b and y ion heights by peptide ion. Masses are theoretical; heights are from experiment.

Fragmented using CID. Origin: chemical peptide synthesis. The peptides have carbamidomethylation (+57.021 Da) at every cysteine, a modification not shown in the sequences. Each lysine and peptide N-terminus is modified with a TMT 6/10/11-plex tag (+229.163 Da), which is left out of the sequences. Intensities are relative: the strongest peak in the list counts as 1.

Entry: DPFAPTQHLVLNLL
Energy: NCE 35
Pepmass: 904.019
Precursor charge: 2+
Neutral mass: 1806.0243
#Mass	abundance	annotation
345.197	0.13	b_1
562.290	0.17	b_8++
571.381	0.02	y_5
589.318	0.04	b_3
618.832	0.33	b_9++
660.355	0.15	b_4
668.367	0.48	b_10++
684.465	0.02	y_6
724.909	0.25	b_11++
757.408	0.02	b_5
781.930	0.71	b_12++
821.524	0.03	y_7
838.472	1.00	b_13++
858.456	0.05	b_6
949.583	0.02	y_8
986.514	0.07	b_7
1123.573	0.04	b_8
1147.683	0.06	y_10
1218.720	0.03	y_11
1236.657	0.04	b_9
1335.726	0.04	b_10
1462.842	0.07	y_13

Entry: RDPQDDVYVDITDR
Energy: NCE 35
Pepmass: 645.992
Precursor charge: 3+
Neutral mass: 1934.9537
#Mass	abundance	annotation
251.153	0.17	b_2++
363.708	0.07	b_4++
421.222	0.69	b_5++
478.735	0.93	b_6++
501.298	0.21	b_2
504.278	0.52	y_4
528.270	0.14	b_7++
609.801	0.21	b_8++
619.305	0.17	y_5
659.335	0.10	b_9++
716.849	1.00	b_10++
718.373	0.34	y_6
773.391	0.10	b_11++
823.915	0.07	b_12++
881.436	0.62	y_7
980.505	0.24	y_8
1095.532	0.21	y_9
1435.670	0.07	y_12

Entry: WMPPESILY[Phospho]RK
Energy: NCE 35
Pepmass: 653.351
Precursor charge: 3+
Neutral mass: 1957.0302
#Mass	abundance	annotation
376.276	0.16	y_1
388.207	0.09	y_3++
416.250	0.33	b_1
444.749	0.04	y_4++
501.291	0.06	y_5++
532.377	0.02	y_2
544.807	0.87	y_6++
547.290	0.70	b_2
609.328	0.07	y_7++
644.343	0.09	b_3
657.855	0.39	y_8++
706.381	1.00	y_9++
741.396	0.03	b_4
771.901	0.36	y_10++
775.406	0.06	y_3
791.888	0.17	b_10++
870.438	0.33	b_5
888.491	0.06	y_4
957.470	0.10	b_6
1001.575	0.01	y_5
1070.554	0.08	b_7
1088.607	0.03	y_6
1183.638	0.03	b_8
1217.649	0.01	y_7
1314.702	0.02	y_8
1411.755	0.02	y_9

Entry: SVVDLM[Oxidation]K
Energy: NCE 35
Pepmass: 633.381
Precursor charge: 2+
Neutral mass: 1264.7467
#Mass	abundance	annotation
317.202	0.67	b_1
376.276	0.67	y_1
416.271	1.00	b_2
515.339	1.00	b_3
636.395	1.00	y_3
743.450	0.67	b_5
751.422	0.33	y_4
850.491	0.33	y_5

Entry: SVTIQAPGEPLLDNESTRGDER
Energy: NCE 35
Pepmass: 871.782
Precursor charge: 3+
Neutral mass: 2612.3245
#Mass	abundance	annotation
304.162	0.24	y_2
317.202	0.03	b_1
416.271	0.03	b_2
476.210	0.01	y_4
517.318	0.06	b_3
532.242	0.18	y_9++
630.402	0.06	b_4
702.839	0.01	y_12++
751.366	0.14	y_13++
758.461	0.11	b_5
815.887	0.03	y_14++
820.391	0.02	y_7
829.498	0.16	b_6
844.398	0.06	y_15++
892.924	0.06	y_16++
928.443	0.04	y_17++
949.433	0.01	y_8
983.572	0.03	b_8
992.472	0.02	y_18++
1049.014	0.03	y_19++
1063.476	0.02	y_9
1069.568	0.04	b_18++
1098.079	0.01	b_19++
1099.538	0.07	y_20++
1112.615	0.10	b_9
1149.072	0.03	y_21++
1155.592	1.00	b_20++
1220.114	0.07	b_21++
1550.863	0.05	b_13
1664.906	0.01	b_14
1793.948	0.01	b_15

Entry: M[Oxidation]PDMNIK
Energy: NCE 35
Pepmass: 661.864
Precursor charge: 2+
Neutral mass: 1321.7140
#Mass	abundance	annotation
376.276	0.21	y_1
377.206	0.38	b_1
473.765	0.01	y_6++
474.258	0.03	b_2
489.360	0.07	y_2
589.285	0.36	b_3
603.403	0.06	y_3
720.326	0.02	b_4
734.443	0.93	y_4
834.369	0.04	b_5
849.470	0.02	y_5
946.523	1.00	y_6
947.453	0.51	b_6

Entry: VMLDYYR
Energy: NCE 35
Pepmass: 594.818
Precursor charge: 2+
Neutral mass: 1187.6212
#Mass	abundance	annotation
175.119	0.04	y_1
329.239	0.08	b_1
460.279	0.06	b_2
501.246	0.90	y_3
573.363	0.07	b_3
616.273	0.03	y_4
688.390	1.00	b_4
729.357	0.03	y_5
851.453	0.18	b_5
860.397	0.13	y_6
1014.517	0.08	b_6

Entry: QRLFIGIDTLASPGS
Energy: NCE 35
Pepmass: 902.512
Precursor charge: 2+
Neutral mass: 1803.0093
#Mass	abundance	annotation
260.124	0.04	y_3
347.156	0.05	y_4
358.229	0.01	b_1
514.330	0.03	b_2
529.340	0.05	b_7++
531.277	0.01	y_6
586.853	0.78	b_8++
627.414	0.03	b_3
632.325	0.03	y_7
637.377	0.28	b_9++
693.919	0.43	b_10++
729.438	0.88	b_11++
747.352	0.02	y_8
772.954	1.00	b_12++
774.482	0.10	b_4
821.480	0.05	b_13++
849.991	0.21	b_14++
860.436	0.02	y_9
887.566	0.10	b_5
944.588	0.04	b_6
1030.542	0.02	y_11
1057.672	0.13	b_7
1172.699	0.28	b_8
1273.747	0.05	b_9
1386.831	0.09	b_10
1446.795	0.01	y_14
1457.868	0.17	b_11
1544.900	0.22	b_12

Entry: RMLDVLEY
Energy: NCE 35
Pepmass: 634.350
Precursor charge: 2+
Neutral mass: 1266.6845
#Mass	abundance	annotation
311.124	0.01	y_2
373.215	0.52	b_4++
386.271	0.02	b_1
422.749	0.11	b_5++
479.291	0.28	b_6++
517.312	0.01	b_2
543.813	1.00	b_7++
745.423	0.11	b_4
844.491	0.09	b_5
957.575	0.13	b_6
1086.618	0.06	b_7

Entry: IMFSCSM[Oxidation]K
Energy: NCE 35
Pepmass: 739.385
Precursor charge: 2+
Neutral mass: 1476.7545
#Mass	abundance	annotation
343.254	0.87	b_1
376.276	0.44	y_1
474.295	0.83	b_2
502.741	0.01	y_6++
523.311	0.07	y_2
568.261	0.04	y_7++
610.343	0.21	y_3
621.363	0.58	b_3
770.374	0.19	y_4
857.406	0.47	y_5
868.426	0.16	b_5
955.458	0.24	b_6
1004.474	0.60	y_6
1102.493	0.21	b_7
1135.515	1.00	y_7